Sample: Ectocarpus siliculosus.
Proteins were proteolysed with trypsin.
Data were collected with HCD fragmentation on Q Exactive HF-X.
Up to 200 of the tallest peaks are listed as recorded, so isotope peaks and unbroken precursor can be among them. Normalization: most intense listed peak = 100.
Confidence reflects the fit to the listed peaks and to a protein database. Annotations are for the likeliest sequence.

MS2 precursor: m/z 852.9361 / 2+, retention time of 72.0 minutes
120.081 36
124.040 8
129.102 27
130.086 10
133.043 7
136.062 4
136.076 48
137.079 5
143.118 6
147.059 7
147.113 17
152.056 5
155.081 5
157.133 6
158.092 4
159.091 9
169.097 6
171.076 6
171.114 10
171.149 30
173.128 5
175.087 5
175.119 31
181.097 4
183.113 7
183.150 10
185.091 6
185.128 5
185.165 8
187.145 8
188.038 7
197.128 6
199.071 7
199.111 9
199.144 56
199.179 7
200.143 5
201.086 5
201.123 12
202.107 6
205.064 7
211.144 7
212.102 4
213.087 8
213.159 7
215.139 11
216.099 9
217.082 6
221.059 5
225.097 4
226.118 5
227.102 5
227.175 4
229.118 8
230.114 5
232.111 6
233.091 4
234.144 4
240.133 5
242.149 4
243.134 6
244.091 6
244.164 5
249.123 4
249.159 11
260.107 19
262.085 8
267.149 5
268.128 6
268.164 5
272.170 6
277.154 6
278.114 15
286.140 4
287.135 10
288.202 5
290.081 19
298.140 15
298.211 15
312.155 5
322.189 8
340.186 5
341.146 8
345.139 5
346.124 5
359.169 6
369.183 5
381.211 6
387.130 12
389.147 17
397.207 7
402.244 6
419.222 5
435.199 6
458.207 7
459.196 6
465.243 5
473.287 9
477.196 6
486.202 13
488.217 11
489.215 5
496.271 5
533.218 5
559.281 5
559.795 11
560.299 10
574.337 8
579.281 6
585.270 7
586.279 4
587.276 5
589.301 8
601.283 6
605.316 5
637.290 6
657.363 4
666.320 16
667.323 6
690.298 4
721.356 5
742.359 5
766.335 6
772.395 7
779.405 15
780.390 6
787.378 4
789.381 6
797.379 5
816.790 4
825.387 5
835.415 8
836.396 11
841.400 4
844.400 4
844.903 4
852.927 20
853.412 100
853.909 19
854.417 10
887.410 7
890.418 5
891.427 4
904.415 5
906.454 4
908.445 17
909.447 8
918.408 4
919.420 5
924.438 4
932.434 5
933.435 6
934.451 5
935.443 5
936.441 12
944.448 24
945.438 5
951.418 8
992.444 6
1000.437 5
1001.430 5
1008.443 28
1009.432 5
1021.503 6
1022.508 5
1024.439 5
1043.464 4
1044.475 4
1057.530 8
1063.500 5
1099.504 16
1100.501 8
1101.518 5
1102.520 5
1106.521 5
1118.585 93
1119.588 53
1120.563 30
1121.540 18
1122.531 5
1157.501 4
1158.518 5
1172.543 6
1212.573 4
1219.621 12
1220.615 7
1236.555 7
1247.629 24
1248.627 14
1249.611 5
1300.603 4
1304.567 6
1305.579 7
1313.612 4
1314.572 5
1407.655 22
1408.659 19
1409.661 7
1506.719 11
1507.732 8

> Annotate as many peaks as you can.
120.081 immonium F | 133.043 immonium C(cam) | 158.092 y1-NH3 | 171.149 a2 | 175.119 y1 | 199.144 b2 | 298.211 b3 | 322.189 y2 | 340.186 int(EPI) | 345.139 int(SQE) | 389.147 int(VC[+57.0215]E) | 486.202 int(VC[+57.0215]EP) | 488.217 int(VVC[+57.0215]E) | 559.795 y9^2 | 560.299 y9^2 M+1 | 666.320 y5 | 667.323 y5 M+1 | 779.405 y6 | 908.445 y7 | 909.447 y7 M+1 | 1118.585 y9 | 1119.588 y9 M+1 | 1247.629 y10 | 1248.627 y10 M+1 | 1407.655 y11 | 1408.659 y11 M+1 | 1409.661 y11 M+2 | 1506.719 y12 | 1507.732 y12 M+1

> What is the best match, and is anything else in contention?
VVVC[+57.0215]EPIELSQEFR
Conf.: 99%